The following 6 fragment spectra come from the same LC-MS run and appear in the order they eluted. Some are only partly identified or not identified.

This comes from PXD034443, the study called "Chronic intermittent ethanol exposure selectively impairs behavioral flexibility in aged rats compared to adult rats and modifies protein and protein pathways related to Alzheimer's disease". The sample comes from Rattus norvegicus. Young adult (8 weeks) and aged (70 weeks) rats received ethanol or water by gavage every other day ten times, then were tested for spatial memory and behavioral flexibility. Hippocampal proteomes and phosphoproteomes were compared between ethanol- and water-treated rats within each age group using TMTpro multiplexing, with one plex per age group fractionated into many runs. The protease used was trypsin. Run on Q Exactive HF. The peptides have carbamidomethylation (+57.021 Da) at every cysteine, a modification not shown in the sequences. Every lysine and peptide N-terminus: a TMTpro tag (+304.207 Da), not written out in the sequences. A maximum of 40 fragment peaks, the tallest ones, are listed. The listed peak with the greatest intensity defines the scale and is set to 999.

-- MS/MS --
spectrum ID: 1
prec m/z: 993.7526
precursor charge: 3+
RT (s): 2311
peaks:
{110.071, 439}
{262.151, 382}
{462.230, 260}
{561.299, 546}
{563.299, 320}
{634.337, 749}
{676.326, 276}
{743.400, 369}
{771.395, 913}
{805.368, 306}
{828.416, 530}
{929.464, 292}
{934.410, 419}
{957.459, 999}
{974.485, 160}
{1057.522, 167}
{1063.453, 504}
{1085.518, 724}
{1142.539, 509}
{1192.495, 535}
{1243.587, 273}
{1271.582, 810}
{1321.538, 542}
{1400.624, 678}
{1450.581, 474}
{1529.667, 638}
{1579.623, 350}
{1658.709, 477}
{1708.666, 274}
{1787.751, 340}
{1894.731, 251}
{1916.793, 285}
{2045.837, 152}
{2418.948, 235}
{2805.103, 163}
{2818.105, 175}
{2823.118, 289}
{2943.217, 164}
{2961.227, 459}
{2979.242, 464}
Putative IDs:
#1 EEAHGEQGEEEEEEEEEDVAESR | 99%
Chemical formula: C112[13C]7H180N30[15N]2O57
Theoretical neutral mass: 2978.2346 Da
Intensity explained: 92%
Explained peaks: imm(H) (110.07), y2 (262.15), y4 (462.23), y5 (561.30), b2 (563.30), b3 (634.34), y6 (676.33), a4 (743.40), b4 (771.40), y7 (805.37), b5 (828.42), a6 (929.46), y8 (934.41), b6 (957.46), a7 (1057.52), y9 (1063.45), b7 (1085.52), b8 (1142.54), y10 (1192.50), a9 (1243.59), b9 (1271.58), y11 (1321.54), b10 (1400.62), y12 (1450.58), b11 (1529.67), y13 (1579.62), b12 (1658.71), y14 (1708.67), b13 (1787.75), y16 (1894.73), b14 (1916.79), b15 (2045.84), b18 (2418.95), precursor (2979.24)

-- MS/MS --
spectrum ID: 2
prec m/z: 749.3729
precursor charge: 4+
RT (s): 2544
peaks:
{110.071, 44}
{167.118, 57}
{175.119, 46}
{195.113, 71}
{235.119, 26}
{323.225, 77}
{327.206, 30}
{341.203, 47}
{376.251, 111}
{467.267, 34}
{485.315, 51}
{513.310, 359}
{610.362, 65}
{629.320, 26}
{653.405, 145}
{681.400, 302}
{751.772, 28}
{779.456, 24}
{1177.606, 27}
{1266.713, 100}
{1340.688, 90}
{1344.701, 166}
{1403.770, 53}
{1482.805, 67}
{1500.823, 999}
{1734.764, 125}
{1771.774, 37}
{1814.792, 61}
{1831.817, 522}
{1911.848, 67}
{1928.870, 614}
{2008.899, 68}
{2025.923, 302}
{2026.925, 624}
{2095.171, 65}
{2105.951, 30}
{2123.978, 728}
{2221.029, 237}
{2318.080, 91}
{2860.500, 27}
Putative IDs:
#1 AHPAPPPPPPPQEEEEERGECLAR | 60%
Explained peaks: imm(H) (110.07), y1 (175.12), b4++ (341.20), b1 (376.25), a2 (485.32), b2 (513.31), b3 (610.36), a4 (653.41), b4 (681.40)

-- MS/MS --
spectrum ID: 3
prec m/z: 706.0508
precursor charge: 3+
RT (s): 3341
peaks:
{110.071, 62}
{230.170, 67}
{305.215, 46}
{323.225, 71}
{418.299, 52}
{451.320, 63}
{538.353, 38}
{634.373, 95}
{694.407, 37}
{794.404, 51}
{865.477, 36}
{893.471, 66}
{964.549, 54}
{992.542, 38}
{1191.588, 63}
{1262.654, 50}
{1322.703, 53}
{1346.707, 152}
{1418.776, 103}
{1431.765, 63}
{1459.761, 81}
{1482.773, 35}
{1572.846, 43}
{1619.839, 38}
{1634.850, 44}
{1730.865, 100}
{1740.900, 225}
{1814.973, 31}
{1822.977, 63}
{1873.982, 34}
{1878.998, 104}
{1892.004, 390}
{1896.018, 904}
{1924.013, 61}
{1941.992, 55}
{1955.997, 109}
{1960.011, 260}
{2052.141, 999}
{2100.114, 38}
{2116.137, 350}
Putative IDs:
#1 LTDCVVM[+15.9949]RDPASK | 90%
Chemical formula: C77[13C]14H156N20[15N]4O28S2
Theoretical neutral mass: 2115.1313 Da
Intensity explained: 23%
Explained peaks: intact tag (305.22), b1 (418.30), y1 (451.32), y2 (538.35), b3 (634.37), b4 (794.40), a5 (865.48), b5 (893.47), a6 (964.55), b6 (992.54), b9-CH4SO (1346.71), y10-CH4SO (1418.78), y10 (1482.77), y12-CH4SO (1634.85), precursor (2116.14)

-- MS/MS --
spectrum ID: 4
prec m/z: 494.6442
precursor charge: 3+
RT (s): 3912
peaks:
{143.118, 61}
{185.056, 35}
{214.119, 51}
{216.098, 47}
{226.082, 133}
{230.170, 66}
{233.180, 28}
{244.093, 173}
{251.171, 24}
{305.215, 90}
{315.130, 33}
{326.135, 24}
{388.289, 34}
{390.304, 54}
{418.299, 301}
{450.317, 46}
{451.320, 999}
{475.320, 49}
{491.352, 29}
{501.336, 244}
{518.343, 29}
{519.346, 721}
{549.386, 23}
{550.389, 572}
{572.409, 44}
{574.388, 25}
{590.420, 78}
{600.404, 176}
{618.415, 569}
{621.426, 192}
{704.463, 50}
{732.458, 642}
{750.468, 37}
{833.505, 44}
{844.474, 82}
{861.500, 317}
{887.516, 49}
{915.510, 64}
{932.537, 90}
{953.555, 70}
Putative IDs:
#1 LTVNEAVK | 99%
Chemical formula: C54[13C]14H118N12[15N]4O19
Theoretical neutral mass: 1480.9110 Da
Intensity explained: 90%
Explained peaks: VN internal (214.12), NE-CO internal (216.10), NE-H2O internal (226.08), NE internal (244.09), intact tag (305.22), NEA internal (315.13), a1 (390.30), b1 (418.30), y1 (451.32), a2 (491.35), b2-H2O (501.34), b2 (519.35), y2 (550.39), a3 (590.42), b3-H2O (600.40), b3 (618.42), y3 (621.43), a4 (704.46), b4 (732.46), y4 (750.47), a5 (833.51), b5-NH3 (844.47), b5 (861.50), b6-NH3 (915.51), b6 (932.54)

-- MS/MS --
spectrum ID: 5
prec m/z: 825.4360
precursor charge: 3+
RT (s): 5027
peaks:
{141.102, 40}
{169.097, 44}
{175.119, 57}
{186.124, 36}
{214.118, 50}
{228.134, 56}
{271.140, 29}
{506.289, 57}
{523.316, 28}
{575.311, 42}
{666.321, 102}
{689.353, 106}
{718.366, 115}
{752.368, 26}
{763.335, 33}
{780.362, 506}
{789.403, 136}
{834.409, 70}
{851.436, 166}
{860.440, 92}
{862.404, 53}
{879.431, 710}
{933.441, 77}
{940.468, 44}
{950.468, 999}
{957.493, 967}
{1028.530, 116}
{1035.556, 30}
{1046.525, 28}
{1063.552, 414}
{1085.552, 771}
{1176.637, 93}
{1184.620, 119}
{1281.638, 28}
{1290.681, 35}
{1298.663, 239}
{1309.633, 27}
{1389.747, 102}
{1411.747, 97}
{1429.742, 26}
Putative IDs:
#1 SNCNVAIINVGAPAAGMNAAVR | 99%
Chemical formula: C97[13C]7H177N31[15N]2O32S2
Theoretical neutral mass: 2473.2854 Da
Intensity explained: 96%
Explained peaks: AP-CO internal (141.10), AP internal (169.10), y1 (175.12), NV-CO internal (186.12), NV internal (214.12), IN internal (228.13), NVG internal (271.14), b2 (506.29), b3 (666.32), y7 (718.37), a4 (752.37), b4-NH3 (763.34), b4 (780.36), y8 (789.40), a5 (851.44), y9 (860.44), b5-NH3 (862.40), b5 (879.43), b6-NH3 (933.44), y10-NH3 (940.47), b6 (950.47), y10 (957.49), y11 (1028.53), a7 (1035.56), b7-NH3 (1046.53), b7 (1063.55), y12 (1085.55), b8 (1176.64), y13 (1184.62), y14-NH3 (1281.64), b9 (1290.68), y14 (1298.66), b10 (1389.75), y15 (1411.75), b11-NH3 (1429.74)

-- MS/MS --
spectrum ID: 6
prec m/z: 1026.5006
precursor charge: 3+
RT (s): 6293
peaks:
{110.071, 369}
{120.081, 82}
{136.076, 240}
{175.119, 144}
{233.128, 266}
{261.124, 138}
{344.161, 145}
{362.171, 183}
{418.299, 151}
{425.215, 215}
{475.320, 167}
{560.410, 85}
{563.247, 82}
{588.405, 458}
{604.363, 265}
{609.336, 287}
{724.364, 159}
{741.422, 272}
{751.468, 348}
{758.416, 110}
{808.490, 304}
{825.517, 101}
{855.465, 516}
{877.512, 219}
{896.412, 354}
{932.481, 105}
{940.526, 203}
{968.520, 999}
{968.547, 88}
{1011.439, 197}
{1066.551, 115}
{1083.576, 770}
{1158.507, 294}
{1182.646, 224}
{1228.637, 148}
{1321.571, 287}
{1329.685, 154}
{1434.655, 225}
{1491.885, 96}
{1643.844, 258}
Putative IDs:
#1 LGIYGCPYTSNILYFDGDDAISYR | 99%
Chemical formula: C134[13C]7H206N30[15N]2O43S
Theoretical neutral mass: 3076.4813 Da
Intensity explained: 67%
Explained peaks: imm(F) (120.08), imm(Y) (136.08), y1 (175.12), PY-CO internal (233.13), PY internal (261.12), PYT-H2O internal (344.16), PYT internal (362.17), b1 (418.30), y3 (425.22), b2 (475.32), a3 (560.41), PYTSN internal (563.25), b3 (588.41), y5 (609.34), y6 (724.36), b4 (751.47), b5 (808.49), y8 (896.41), a6 (940.53), b6 (968.52), y9 (1011.44), y10 (1158.51), b8 (1228.64), y11 (1321.57), b9 (1329.69), y12 (1434.66), b12 (1643.84)